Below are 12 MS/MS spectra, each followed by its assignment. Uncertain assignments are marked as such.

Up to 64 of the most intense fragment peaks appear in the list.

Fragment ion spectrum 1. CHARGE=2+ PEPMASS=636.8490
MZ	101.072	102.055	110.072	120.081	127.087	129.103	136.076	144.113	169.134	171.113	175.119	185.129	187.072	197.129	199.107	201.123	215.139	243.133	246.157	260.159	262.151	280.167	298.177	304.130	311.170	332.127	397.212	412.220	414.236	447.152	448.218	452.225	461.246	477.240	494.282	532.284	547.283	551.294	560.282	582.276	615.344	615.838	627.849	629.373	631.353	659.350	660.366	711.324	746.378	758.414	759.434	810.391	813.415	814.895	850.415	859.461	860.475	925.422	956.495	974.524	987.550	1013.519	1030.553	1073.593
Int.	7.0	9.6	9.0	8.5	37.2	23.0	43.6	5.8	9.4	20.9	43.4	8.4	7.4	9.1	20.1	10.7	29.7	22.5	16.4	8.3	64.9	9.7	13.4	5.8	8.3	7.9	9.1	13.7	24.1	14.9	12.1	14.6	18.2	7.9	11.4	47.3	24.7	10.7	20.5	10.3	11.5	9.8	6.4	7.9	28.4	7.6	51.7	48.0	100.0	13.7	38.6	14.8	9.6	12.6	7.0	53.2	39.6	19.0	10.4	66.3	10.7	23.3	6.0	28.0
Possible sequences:
- IEK[Carbamyl]LDVASQAR, 0.90
Formula: C53H93N17O19
Protein's organism: Pseudomonas aeruginosa
Peak assignments: 101.072 -> imm(Q) | 102.055 -> imm(E) | 175.119 -> y_1 | 215.139 -> a_2 | 243.133 -> b_2 | 246.157 -> y_2 | 397.212 -> b_3-NH3 | 414.236 -> b_3 | 461.246 -> y_4 | 532.284 -> y_5 | 627.849 -> parent-H2O^2 | 631.353 -> y_6 | 746.378 -> y_7 | 859.461 -> y_8 | 1030.553 -> y_9

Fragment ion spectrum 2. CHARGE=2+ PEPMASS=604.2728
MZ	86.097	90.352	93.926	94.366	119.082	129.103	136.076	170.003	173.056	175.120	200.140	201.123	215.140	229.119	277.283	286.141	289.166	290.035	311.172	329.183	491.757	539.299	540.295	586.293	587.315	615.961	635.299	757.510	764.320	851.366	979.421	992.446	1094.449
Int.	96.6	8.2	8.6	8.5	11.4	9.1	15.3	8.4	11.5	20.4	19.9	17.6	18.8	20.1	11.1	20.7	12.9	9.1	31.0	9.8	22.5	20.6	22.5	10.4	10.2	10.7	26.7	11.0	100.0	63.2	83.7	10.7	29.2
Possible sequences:
- LN[Deamidated]GASESC[Carbamidomethyl]VNR, 0.99
Formula: C46H78N16O20S
Peak assignments: 86.097 -> imm(L/I) | 173.056 -> N[Deamidated]G internal | 175.120 -> y_1 | 201.123 -> a_2 | 229.119 -> b_2 | 286.141 -> b_3 | 289.166 -> y_2 | 635.299 -> y_5 | 851.366 -> y_7 | 979.421 -> y_9 | 1094.449 -> y_10

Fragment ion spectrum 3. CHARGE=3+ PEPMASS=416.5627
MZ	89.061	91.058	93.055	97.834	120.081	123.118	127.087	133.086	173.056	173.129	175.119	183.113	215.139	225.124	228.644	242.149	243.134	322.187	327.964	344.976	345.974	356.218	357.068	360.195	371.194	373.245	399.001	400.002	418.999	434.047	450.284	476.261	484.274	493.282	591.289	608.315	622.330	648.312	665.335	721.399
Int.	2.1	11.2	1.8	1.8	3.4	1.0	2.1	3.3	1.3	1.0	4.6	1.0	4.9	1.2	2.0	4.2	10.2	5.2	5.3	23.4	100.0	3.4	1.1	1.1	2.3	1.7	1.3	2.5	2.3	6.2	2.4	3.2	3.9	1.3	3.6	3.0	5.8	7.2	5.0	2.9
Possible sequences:
- IELQVGDK[Carbamyl]FR, 0.90
Formula: C55H90N16O17
Protein's organism: Pseudomonas aeruginosa
Peak assignments: 120.081 -> imm(F) | 175.119 -> y_1 | 215.139 -> a_2 | 225.124 -> b_2-H2O | 243.134 -> b_2 | 322.187 -> y_2 | 356.218 -> b_3 | 371.194 -> ELQ internal | 476.261 -> y_3-NH3 | 484.274 -> b_4 | 591.289 -> y_4-NH3 | 608.315 -> y_4 | 648.312 -> y_5-NH3 | 665.335 -> y_5

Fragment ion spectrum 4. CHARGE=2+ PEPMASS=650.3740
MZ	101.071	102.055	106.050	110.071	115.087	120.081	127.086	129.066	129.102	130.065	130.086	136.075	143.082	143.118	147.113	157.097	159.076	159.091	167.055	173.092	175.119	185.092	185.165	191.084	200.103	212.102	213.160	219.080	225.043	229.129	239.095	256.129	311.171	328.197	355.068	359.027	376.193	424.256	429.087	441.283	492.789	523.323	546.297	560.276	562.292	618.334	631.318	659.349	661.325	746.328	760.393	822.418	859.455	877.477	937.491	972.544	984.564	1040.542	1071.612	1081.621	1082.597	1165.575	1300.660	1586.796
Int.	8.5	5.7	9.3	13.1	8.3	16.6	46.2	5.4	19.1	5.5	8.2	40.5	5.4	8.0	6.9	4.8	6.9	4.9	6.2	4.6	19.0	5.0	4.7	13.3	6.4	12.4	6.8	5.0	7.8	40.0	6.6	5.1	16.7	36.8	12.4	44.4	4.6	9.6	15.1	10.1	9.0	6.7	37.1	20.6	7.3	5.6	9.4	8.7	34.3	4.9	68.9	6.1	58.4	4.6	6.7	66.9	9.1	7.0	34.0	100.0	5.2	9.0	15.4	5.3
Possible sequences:
- GK[Carbamyl]VLVVDGGGSLR, 0.75
- [Carbamyl]-GKVLVVDGGGSLR, 0.15
Protein's organism: Pseudomonas aeruginosa
Peak assignments (first sequence): 175.119 -> y_1 | 185.165 -> VL-CO internal | 212.102 -> b_2-NH3 | 213.160 -> VL internal | 229.129 -> b_2 | 311.171 -> b_3-NH3 | 328.197 -> b_3 | 424.256 -> b_4-NH3 | 441.283 -> b_4 | 523.323 -> b_5-NH3 | 546.297 -> y_6 | 661.325 -> y_7 | 760.393 -> y_8 | 859.455 -> y_9 | 972.544 -> y_10 | 1071.612 -> y_11

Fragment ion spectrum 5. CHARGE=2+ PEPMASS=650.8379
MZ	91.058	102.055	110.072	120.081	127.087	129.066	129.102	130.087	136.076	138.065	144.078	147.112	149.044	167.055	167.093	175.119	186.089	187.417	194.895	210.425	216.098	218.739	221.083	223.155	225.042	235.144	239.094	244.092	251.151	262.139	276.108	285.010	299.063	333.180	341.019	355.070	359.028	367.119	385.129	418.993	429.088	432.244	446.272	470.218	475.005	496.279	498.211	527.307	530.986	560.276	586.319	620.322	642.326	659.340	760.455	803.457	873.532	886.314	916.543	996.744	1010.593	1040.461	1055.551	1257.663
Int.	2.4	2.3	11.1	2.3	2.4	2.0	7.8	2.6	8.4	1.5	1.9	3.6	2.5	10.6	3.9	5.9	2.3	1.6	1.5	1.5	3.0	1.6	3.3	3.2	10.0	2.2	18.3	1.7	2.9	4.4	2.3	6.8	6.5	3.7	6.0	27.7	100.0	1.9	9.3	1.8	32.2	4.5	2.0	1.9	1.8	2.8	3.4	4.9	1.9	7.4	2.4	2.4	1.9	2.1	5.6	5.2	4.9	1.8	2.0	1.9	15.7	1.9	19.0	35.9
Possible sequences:
- SC[Carbamidomethyl]HITVK[Carbamyl]VADK, 0.40
Peak assignments: 110.072 -> imm(H) | 129.102 -> y_1-H2O | 130.087 -> y_1-NH3 | 147.112 -> y_1 | 262.139 -> y_2 | 333.180 -> y_3 | 367.119 -> b_3-H2O | 385.129 -> b_3 | 432.244 -> y_4 | 470.218 -> a_4 | 498.211 -> b_4 | 527.307 -> y_9^2 | 586.319 -> y_5-NH3 | 642.326 -> parent-NH3^2 | 803.457 -> y_7 | 916.543 -> y_8

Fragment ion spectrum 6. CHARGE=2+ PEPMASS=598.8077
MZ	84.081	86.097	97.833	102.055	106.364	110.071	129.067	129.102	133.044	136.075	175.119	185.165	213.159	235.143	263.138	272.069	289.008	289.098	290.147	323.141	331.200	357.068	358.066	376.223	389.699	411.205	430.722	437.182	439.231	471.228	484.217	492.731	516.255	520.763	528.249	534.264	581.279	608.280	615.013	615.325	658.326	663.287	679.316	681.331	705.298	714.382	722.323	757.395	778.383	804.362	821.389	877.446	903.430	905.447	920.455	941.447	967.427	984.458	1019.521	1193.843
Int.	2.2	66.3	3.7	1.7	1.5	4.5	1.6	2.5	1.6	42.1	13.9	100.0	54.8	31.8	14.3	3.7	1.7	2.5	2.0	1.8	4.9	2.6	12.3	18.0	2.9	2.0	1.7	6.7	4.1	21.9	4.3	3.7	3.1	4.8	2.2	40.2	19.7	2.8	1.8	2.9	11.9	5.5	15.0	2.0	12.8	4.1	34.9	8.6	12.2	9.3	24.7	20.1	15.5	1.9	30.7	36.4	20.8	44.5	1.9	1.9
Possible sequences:
- IVYVNK[Carbamyl]M[Oxidation]DR, 0.90
Formula: C51H85N15O16S
Protein's organism: Pseudomonas aeruginosa
Peak assignments: 86.097 -> imm(L/I) | 136.075 -> imm(Y) | 175.119 -> y_1 | 185.165 -> a_2 | 213.159 -> b_2 | 235.143 -> VY-CO internal | 263.138 -> VY internal | 290.147 -> y_2 | 376.223 -> b_3 | 411.205 -> y_6^2 | 437.182 -> y_3 | 484.217 -> y_7-NH3^2 | 492.731 -> y_7^2 | 608.280 -> y_4 | 658.326 -> y_5-CH4SO | 705.298 -> y_5-NH3 | 722.323 -> y_5 | 757.395 -> y_6-CH4SO | 804.362 -> y_6-NH3 | 821.389 -> y_6 | 920.455 -> y_7-CH4SO | 967.427 -> y_7-NH3 | 984.458 -> y_7 | 1019.521 -> y_8-CH4SO

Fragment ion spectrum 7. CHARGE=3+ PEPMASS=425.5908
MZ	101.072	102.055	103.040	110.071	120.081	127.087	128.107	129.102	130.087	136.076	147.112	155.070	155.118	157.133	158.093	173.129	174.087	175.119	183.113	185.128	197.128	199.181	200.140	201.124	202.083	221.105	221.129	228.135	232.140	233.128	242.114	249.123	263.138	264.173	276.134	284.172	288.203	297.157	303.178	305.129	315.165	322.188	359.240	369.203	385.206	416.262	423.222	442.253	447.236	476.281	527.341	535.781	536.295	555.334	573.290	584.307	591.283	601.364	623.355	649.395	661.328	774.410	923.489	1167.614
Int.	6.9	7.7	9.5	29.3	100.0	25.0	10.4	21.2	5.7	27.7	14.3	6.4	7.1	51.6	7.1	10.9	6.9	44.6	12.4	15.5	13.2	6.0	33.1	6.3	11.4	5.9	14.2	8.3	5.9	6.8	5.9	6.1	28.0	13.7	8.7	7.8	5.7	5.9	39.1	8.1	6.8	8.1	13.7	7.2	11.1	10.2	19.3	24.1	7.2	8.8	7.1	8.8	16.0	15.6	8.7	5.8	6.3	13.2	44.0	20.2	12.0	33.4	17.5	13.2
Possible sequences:
- RK[Carbamyl]NIALIFEK, 0.50
Peak assignments: 102.055 -> imm(E) | 120.081 -> imm(F) | 129.102 -> y_1-H2O | 130.087 -> y_1-NH3 | 147.112 -> y_1 | 423.222 -> y_3 | 442.253 -> b_3 | 527.341 -> a_4 | 555.334 -> b_4 | 649.395 -> y_5

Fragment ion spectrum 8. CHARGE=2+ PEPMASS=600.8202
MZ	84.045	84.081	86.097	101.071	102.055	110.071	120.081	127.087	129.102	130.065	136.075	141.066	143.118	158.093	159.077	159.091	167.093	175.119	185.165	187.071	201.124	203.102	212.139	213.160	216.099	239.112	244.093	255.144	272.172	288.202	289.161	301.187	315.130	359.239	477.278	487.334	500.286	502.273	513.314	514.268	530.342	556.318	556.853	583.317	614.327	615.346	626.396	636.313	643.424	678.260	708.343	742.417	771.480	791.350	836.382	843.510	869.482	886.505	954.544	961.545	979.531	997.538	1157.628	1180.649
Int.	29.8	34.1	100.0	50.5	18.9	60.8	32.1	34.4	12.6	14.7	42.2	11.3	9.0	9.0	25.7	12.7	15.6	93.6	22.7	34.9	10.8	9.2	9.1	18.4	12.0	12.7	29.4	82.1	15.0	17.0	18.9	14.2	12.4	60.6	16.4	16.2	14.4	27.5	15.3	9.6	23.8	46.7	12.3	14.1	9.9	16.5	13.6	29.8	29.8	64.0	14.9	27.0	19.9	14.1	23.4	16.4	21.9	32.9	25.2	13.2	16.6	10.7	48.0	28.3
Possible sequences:
- ADQDQLK[Carbamyl]ALR, 0.90
Formula: C49H85N17O18
Protein's organism: Pseudomonas aeruginosa
Peak assignments: 84.045 -> imm(Q-NH3) | 86.097 -> imm(L/I) | 101.071 -> imm(Q) | 158.093 -> y_1-NH3 | 159.077 -> a_2 | 175.119 -> y_1 | 187.071 -> b_2 | 288.202 -> y_2 | 315.130 -> b_3 | 359.239 -> y_3 | 513.314 -> y_4-NH3 | 530.342 -> y_4 | 626.396 -> y_5-NH3 | 643.424 -> y_5 | 771.480 -> y_6 | 869.482 -> y_7-NH3 | 886.505 -> y_7 | 997.538 -> y_8-NH3

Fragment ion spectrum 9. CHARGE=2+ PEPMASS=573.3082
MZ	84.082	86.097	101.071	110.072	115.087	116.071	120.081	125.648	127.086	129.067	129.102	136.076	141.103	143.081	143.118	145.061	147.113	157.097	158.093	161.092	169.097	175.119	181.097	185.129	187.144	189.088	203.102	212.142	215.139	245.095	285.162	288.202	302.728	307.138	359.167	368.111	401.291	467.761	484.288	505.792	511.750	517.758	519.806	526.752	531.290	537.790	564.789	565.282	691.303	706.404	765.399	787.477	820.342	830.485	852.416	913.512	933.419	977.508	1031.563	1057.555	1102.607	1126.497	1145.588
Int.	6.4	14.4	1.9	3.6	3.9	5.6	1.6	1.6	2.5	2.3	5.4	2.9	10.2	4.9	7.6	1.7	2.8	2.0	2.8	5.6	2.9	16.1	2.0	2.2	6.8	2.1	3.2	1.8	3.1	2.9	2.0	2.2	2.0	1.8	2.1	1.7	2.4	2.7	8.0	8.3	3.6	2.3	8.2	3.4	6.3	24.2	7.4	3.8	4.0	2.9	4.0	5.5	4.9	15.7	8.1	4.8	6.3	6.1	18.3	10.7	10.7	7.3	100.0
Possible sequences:
- APM[Oxidation]SGNK[Carbamyl]LLR, 0.80
Peak assignments: 86.097 -> imm(L/I) | 141.103 -> a_2 | 158.093 -> y_1-NH3 | 169.097 -> b_2 | 175.119 -> y_1 | 288.202 -> y_2 | 401.291 -> y_3 | 505.792 -> y_9-CH4SO^2 | 537.790 -> y_9^2 | 564.789 -> parent-NH3^2 | 830.485 -> y_7 | 977.508 -> y_8 | 1057.555 -> y_9-NH3

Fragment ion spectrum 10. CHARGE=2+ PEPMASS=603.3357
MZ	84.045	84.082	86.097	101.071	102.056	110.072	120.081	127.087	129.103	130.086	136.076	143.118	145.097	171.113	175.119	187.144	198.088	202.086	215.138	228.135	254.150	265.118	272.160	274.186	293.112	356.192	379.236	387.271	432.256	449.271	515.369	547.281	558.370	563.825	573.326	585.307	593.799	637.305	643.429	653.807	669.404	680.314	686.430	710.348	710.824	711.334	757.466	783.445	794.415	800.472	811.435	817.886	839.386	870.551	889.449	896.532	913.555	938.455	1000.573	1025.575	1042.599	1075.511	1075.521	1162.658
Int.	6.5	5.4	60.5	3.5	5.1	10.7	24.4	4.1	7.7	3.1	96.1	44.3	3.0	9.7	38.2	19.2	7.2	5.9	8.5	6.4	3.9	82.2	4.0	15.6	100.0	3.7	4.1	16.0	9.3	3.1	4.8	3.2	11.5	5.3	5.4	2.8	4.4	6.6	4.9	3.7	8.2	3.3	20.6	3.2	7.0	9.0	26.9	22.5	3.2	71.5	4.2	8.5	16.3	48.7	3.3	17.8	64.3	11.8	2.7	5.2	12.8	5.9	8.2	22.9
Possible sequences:
- YEINQK[Carbamyl]LVR, 0.90
Formula: C53H88N16O16
Protein's organism: Pseudomonas aeruginosa
Peak assignments: 84.045 -> imm(E-H2O) | 86.097 -> imm(L/I) | 101.071 -> imm(Q) | 102.056 -> imm(E) | 136.076 -> imm(Y) | 175.119 -> y_1 | 228.135 -> IN internal | 265.118 -> a_2 | 274.186 -> y_2 | 293.112 -> b_2 | 356.192 -> INQ internal | 387.271 -> y_3 | 558.370 -> y_4 | 669.404 -> y_5-NH3 | 686.430 -> y_5 | 783.445 -> y_6-NH3 | 800.472 -> y_6 | 896.532 -> y_7-NH3 | 913.555 -> y_7 | 1025.575 -> y_8-NH3 | 1042.599 -> y_8

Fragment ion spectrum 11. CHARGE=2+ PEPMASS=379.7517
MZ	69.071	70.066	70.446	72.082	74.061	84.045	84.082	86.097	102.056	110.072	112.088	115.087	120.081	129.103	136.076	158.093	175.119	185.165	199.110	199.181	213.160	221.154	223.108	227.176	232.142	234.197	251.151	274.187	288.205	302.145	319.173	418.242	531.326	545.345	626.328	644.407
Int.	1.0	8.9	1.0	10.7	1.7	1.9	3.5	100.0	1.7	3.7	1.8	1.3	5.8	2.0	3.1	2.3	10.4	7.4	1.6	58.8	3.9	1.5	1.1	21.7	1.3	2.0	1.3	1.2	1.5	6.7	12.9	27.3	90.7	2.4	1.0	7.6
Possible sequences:
- LIIVSGR picked at isotope +1, 0.99
Formula: C34H64N10O9
Protein's organism: Pseudomonas aeruginosa
Peak assignments: 72.082 -> imm(V) | 86.097 -> imm(L/I) | 112.088 -> imm(R-NH3) | 158.093 -> y_1-NH3 | 175.119 -> y_1 | 185.165 -> IV-CO internal | 199.181 -> a_2 | 213.160 -> IV internal | 227.176 -> b_2 | 232.142 -> y_2 | 302.145 -> y_3-NH3 | 319.173 -> y_3 | 418.242 -> y_4 | 531.326 -> y_5 | 644.407 -> y_6

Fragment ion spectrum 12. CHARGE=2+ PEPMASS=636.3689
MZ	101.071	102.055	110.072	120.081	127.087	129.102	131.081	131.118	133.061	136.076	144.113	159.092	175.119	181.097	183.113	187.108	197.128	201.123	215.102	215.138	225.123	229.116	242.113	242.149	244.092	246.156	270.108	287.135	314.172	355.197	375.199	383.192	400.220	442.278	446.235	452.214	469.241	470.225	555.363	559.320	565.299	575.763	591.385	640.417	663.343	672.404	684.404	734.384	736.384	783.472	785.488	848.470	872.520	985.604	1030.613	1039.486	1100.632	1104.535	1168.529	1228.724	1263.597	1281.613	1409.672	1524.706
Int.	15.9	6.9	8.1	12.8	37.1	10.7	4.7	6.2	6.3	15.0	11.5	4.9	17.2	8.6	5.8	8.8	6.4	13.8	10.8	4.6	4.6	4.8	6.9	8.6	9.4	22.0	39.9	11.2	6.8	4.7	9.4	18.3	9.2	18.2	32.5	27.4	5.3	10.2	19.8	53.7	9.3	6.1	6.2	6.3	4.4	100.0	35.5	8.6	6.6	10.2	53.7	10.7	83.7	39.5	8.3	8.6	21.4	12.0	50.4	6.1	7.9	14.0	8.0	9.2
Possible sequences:
- K[Carbamyl]DLSILLAEAR, 0.60
- [Carbamyl]-KDLSILLAEAR, 0.30
Peak assignments (first sequence): 102.055 -> imm(E) | 144.113 -> a_1 | 175.119 -> y_1 | 183.113 -> LS-H2O internal | 201.123 -> LS internal | 229.116 -> DL internal | 246.156 -> y_2 | 270.108 -> b_2-NH3 | 287.135 -> b_2 | 314.172 -> LAE internal | 375.199 -> y_3 | 383.192 -> b_3-NH3 | 400.220 -> b_3 | 446.235 -> y_4 | 469.241 -> b_4-H2O | 470.225 -> b_4-NH3 | 559.320 -> y_5 | 672.404 -> y_6 | 785.488 -> y_7 | 872.520 -> y_8 | 985.604 -> y_9 | 1100.632 -> y_10

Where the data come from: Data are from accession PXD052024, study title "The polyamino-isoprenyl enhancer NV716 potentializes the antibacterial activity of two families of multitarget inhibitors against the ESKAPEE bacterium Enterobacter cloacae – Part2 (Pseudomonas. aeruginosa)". Taxonomy: Pseudomonas aeruginosa BWHPSA046. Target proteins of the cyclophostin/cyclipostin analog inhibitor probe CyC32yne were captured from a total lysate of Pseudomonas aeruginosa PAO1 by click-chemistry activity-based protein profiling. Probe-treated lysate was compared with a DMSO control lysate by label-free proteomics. The proteins were cleaved with trypsin. For these measurements the instrument was Q Exactive Plus. Fragment peaks have been charge-reduced to 1+ wherever their charge could be determined.